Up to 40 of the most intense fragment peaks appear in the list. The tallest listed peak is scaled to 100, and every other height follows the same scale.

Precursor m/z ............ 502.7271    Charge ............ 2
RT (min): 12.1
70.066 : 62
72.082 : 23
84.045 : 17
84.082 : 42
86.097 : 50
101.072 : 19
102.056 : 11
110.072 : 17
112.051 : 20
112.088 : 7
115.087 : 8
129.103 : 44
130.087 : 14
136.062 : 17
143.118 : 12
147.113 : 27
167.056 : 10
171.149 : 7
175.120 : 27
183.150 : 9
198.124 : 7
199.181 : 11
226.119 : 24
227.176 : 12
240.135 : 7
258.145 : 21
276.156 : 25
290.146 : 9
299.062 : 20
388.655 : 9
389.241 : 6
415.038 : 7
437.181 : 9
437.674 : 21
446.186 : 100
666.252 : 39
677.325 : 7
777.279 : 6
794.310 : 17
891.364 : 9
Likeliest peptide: IPQSC[+57.0215]EDR (0.99)
Elemental formula: C39H65N13O16S
Monoisotopic mass: 1003.4393 Da
Matched intensity: 56%
Bond coverage: 5 of 7
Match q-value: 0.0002
Fragment ions:
immonium P	70.066
immonium E-H2O	84.045
immonium L/I	86.097
immonium Q	101.072
immonium E	102.056
immonium R-NH3	112.088
y(1)	175.120
a(2)	183.150
int. PQ-CO	198.124
int. PQ	226.119
y(2)	290.146
y(6)-H2O²⁺	388.655
y(7)-H2O²⁺	437.181
y(7)-NH3²⁺	437.674
y(7)²⁺	446.186
y(5)	666.252
y(6)-NH3	777.279
y(6)	794.310
y(7)	891.364

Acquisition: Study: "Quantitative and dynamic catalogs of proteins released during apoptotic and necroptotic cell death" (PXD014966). The sample is from Homo sapiens. Sample details: treatment: vehicle (DMSO); time: 7 h; method: label-free. Protease for the digest: trypsin. Fragmentation mode: HCD.